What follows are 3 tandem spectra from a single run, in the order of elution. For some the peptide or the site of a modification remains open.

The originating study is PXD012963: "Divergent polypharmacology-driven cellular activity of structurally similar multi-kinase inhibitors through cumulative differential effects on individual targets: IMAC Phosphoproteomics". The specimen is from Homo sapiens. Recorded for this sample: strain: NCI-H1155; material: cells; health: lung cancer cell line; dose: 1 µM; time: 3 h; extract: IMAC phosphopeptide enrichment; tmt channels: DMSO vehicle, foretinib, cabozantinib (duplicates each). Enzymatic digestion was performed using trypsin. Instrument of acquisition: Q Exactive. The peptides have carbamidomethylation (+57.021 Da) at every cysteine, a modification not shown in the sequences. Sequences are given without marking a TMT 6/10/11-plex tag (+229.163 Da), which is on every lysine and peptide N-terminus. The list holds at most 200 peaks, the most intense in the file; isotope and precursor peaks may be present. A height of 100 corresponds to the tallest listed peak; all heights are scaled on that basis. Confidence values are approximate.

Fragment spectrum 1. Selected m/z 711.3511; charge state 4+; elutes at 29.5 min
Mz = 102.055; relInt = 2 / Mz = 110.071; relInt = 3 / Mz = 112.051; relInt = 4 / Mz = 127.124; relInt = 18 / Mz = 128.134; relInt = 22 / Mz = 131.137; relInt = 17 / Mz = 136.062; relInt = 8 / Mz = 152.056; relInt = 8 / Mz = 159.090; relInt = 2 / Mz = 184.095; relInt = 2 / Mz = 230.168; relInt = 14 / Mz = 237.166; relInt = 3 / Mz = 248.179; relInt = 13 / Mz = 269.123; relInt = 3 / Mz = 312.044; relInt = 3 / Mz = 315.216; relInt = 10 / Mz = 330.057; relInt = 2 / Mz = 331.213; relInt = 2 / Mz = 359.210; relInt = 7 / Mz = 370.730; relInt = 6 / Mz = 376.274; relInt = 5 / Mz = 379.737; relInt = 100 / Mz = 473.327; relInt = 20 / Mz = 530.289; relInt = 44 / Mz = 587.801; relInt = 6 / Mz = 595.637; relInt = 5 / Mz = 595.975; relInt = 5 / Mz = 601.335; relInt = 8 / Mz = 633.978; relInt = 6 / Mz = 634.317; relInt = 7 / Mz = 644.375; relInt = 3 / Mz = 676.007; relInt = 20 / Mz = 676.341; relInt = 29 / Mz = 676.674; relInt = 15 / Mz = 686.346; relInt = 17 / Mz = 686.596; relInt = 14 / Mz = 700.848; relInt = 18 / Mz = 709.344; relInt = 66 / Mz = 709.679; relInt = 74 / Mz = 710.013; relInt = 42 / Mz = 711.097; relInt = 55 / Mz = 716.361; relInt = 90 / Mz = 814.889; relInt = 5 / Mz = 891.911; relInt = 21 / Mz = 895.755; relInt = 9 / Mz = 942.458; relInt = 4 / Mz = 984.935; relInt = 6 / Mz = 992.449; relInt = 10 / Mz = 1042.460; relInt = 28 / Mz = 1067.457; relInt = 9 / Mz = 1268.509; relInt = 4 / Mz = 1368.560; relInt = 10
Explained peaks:
* 376.274 = y1 +K
* 473.327 = y2 +P
* 237.166 = y2^2
* 315.216 = y3^2 +R
* 379.737 = y4^2 +E
* 984.935 = b17^2
* 370.730 = y4-18^2
* 102.055 = immonium E
* 230.168 = whole tag
* 127.124 = reporter ion
* 128.134 = reporter ion
* 131.137 = reporter ion
Peptide call: RQNQQSSSDSGSSSSSEDERPK as its M+1 isotope, probability 60%

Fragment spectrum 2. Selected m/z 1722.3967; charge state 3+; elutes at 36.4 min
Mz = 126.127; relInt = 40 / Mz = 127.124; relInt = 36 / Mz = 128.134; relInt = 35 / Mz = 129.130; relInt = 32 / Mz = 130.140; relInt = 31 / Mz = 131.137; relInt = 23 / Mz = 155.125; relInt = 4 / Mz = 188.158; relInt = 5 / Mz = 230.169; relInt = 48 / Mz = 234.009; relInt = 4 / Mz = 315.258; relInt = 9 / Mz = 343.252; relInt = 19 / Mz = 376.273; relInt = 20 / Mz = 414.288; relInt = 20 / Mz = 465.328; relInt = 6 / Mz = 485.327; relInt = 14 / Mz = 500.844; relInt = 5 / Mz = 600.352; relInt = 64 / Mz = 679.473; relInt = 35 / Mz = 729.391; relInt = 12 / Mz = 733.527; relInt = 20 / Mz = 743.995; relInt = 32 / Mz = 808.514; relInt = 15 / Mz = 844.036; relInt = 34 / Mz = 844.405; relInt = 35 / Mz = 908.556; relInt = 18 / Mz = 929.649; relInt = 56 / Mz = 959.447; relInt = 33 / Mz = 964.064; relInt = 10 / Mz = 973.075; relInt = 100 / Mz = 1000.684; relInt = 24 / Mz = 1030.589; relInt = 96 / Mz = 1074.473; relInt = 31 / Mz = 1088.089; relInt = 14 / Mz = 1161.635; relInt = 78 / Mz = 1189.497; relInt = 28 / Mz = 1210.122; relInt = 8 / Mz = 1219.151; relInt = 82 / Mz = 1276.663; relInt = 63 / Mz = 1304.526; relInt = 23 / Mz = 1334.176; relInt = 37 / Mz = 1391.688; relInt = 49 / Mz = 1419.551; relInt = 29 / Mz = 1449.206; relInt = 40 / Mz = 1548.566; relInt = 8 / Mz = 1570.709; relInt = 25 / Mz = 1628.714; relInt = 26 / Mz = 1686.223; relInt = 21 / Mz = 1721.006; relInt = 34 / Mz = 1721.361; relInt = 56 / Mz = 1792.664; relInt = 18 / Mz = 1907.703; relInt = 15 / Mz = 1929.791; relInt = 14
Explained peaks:
* 376.273 = y1 +K
* 733.527 = y2 +K
* 929.649 = y4 +PV
* 465.328 = y4^2
* 1000.684 = y5 +A
* 500.844 = y5^2
* 679.473 = y6^2 +K
* 743.995 = y7^2 +E
* 808.514 = y8^2 +E
* 844.036 = y9^2 +A
* 908.556 = y10^2 +E
* 973.075 = y11^2 +E
* 1030.589 = y12^2 +D
* 1161.635 = y14^2 +FD
* 1219.151 = y15^2 +D
* 1276.663 = y16^2 +D
* 1334.176 = y17^2 +D
* 1391.688 = y18^2 +D
* 1449.206 = y19^2 +D
* 343.252 = b1 +L
* 414.288 = b2 +A
* 485.327 = b3 +A
* 600.352 = b4 +D
* 729.391 = b5 +E
* 959.447 = b7 +DD
* 1074.473 = b8 +D
* 1189.497 = b9 +D
* 1304.526 = b10 +D
* 1419.551 = b11 +D
* 1792.664 = b14 +EED
* 1907.703 = b15 +D
* 964.064 = y11-18^2
* 315.258 = a1
* 230.169 = whole tag
* 126.127 = reporter ion
* 127.124 = reporter ion
* 128.134 = reporter ion
* 129.130 = reporter ion
* 130.140 = reporter ion
* 131.137 = reporter ion
Peptide call: LAADEDDDDDDEEDDDEDDDDDDFDDEEAEEKAPVKK as its M+2 isotope, probability 99%

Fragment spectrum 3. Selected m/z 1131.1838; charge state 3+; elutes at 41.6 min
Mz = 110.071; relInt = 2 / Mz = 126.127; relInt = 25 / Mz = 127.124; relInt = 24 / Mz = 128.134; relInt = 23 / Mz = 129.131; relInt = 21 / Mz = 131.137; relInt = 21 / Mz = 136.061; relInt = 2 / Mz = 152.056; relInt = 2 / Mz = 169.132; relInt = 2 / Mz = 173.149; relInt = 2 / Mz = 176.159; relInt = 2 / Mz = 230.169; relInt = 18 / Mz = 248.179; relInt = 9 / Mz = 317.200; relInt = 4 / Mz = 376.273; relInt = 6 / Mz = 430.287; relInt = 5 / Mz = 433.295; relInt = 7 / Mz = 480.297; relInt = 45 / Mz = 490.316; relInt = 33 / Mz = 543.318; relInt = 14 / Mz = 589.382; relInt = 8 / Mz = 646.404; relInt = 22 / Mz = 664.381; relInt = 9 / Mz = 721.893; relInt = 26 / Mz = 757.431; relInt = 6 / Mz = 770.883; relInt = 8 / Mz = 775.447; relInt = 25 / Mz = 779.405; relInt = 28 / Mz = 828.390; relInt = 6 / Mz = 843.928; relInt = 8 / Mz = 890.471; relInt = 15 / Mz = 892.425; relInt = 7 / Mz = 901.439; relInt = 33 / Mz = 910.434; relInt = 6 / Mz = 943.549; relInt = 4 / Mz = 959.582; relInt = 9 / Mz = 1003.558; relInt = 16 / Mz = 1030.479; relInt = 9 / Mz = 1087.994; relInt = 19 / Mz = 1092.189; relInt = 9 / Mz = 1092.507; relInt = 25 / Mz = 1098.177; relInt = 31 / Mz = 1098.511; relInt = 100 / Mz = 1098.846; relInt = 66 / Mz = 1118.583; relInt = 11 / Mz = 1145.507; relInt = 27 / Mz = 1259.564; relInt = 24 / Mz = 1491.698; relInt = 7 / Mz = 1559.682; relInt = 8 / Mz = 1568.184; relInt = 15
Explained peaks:
* 376.273 = y1 +K
* 433.295 = y2 +G
* 490.316 = y3 +G
* 589.382 = y4 +V
* 646.404 = y5 +G
* 775.447 = y6 +E
* 890.471 = y7 +D
* 1003.558 = y8 +L
* 1118.583 = y9 +D
* 1491.698 = y12 +EED
* 317.200 = b1 +S
* 430.287 = b2 +L
* 959.582 = b5 +GKD
* 480.297 = b5^2
* 770.883 = b10^2
* 828.390 = b11^2 +D
* 757.431 = y6-18
* 543.318 = b7-98^2
* 664.381 = b9-98^2
* 721.893 = b10-98^2
* 779.405 = b11-98^2
* 843.928 = b12-98^2
* 901.439 = b13-98^2
* 1030.479 = b15-98^2
* 1087.994 = b16-98^2
* 1145.507 = b17-98^2
* 1259.564 = b19-98^2
* 1098.177 = p-98^3
* 230.169 = whole tag
* 126.127 = reporter ion
* 127.124 = reporter ion
* 128.134 = reporter ion
* 129.131 = reporter ion
* 131.137 = reporter ion
* 1098.511 = p-98^3 iso1
* 1098.846 = p-98^3 iso2
Peptide call: SLGKDGS[+79.9663]LEDDEDEEDDLDEGVGGK as its M+1 isotope, probability 99%